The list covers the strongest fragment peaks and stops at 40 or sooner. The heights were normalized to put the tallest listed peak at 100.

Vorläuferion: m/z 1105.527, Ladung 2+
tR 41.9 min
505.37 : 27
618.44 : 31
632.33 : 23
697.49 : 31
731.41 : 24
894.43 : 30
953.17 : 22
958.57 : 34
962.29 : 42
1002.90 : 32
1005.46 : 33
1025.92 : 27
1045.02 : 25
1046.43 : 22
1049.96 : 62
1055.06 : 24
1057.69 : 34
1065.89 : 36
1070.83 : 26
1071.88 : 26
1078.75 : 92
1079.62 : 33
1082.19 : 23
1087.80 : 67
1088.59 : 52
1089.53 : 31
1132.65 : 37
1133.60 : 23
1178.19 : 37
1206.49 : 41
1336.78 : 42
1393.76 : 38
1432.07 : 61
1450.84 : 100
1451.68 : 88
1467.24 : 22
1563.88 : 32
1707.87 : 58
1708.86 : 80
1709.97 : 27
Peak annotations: y7 at 697.49 | y21-H2O^2 at 953.17 | y10 at 958.57 | y21^2 at 962.29 | b12 at 1078.75 | b12 isotope at 1079.62 | y12 at 1132.65 | y12 isotope at 1133.60 | y14 at 1336.78 | y15 at 1393.76 | y16 at 1450.84 | y16 isotope at 1451.68 | y17 at 1563.88 | y19 at 1707.87
Likeliest peptide: ISSSKGSIGGGFSSGGFSGGSFSR
Confidence: uncertain, 45%
Next best: ISSSKGSLGGGFSSGGFSGGSFSR (uncertain, 45%)
The sequence fits with Ile and with Leu.
Precursor neutral mass: 2209.039 Da

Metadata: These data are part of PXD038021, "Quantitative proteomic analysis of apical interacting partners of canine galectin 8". In terms of species, the sample is from Canis lupus familiaris. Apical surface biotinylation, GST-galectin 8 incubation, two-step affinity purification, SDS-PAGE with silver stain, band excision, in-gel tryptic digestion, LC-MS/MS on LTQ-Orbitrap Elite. Recorded for this sample: treatment: GST-galectin 8 pull-down; extract: apical biotinylation and two-step affinity purification. Cleaved with trypsin. The peptide ions were fragmented by CID; the mass spectrometer was LTQ Orbitrap Elite. Expect fragment mass errors of up to 0.5 m/z.